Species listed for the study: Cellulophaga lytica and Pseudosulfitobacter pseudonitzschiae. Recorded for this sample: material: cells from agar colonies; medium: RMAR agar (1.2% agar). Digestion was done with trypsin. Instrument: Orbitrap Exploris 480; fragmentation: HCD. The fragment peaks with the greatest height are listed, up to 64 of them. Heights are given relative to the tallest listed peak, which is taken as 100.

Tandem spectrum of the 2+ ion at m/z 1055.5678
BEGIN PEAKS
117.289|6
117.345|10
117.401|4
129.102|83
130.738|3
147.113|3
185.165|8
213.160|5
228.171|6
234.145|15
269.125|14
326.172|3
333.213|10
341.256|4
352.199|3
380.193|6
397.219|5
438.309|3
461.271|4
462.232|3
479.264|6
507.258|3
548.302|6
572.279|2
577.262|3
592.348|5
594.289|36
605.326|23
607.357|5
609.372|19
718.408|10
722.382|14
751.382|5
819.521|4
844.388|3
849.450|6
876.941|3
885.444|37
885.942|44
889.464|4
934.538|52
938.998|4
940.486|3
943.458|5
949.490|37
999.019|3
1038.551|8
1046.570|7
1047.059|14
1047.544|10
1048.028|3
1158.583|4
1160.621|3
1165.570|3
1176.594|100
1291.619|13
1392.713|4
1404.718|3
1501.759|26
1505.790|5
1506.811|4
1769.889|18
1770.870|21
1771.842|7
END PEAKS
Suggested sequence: LVKPGNPLDPETMIGSQVSK
Match confidence: very high
Modifications: none; Calculated monoisotopic mass: 2109.1140 Da; Precursor mass error: +3.3 ppm; Backbone bonds with an ion: 17 of 19; Organism: Cellulophaga lytica; Order taken from the database: G5-N6, P10-E11
Peak identities:
BEGIN PEAKS
117.289|6 [none]
117.345|10 [none]
117.401|4 [none]
129.102|83 [y1-18]
130.738|3 [none]
147.113|3 [y1]
185.165|8 [a2]
213.160|5 [b2]
228.171|6 [int(VK)]
234.145|15 [y2]
269.125|14 [int(PGN)]
326.172|3 [int(PLD)]
333.213|10 [y3]
341.256|4 [b3]
352.199|3 [none]
380.193|6 [none]
397.219|5 [int(KPGN)]
438.309|3 [b4]
461.271|4 [y4]
462.232|3 [none]
479.264|6 [int(PGNPL)]
507.258|3 [none]
548.302|6 [y5]
572.279|2 [int(PETMI)]
577.262|3 [none]
592.348|5 [b6-17]
594.289|36 [int(PGNPLD)]
605.326|23 [y6]
607.357|5 [none]
609.372|19 [b6]
718.408|10 [y7]
722.382|14 [none]
751.382|5 [y14^2+]
819.521|4 [b8]
844.388|3 [none]
849.450|6 [y8]
876.941|3 [y17-17^2+]
885.444|37 [y17^2+]
885.942|44 [y17^2+ iso1]
889.464|4 [b17^2+]
934.538|52 [b9]
938.998|4 [b18^2+]
940.486|3 [y18-18^2+]
943.458|5 [none]
949.490|37 [y18^2+]
999.019|3 [y19^2+]
1038.551|8 [none]
1046.570|7 [prec-18^2+]
1047.059|14 [prec-17^2+]
1047.544|10 [none]
1048.028|3 [none]
1158.583|4 [y11-18]
1160.621|3 [b11]
1165.570|3 [none]
1176.594|100 [y11]
1291.619|13 [y12]
1392.713|4 [b13]
1404.718|3 [y13]
1501.759|26 [y14]
1505.790|5 [b14]
1506.811|4 [none]
1769.889|18 [y17]
1770.870|21 [none]
1771.842|7 [none]
END PEAKS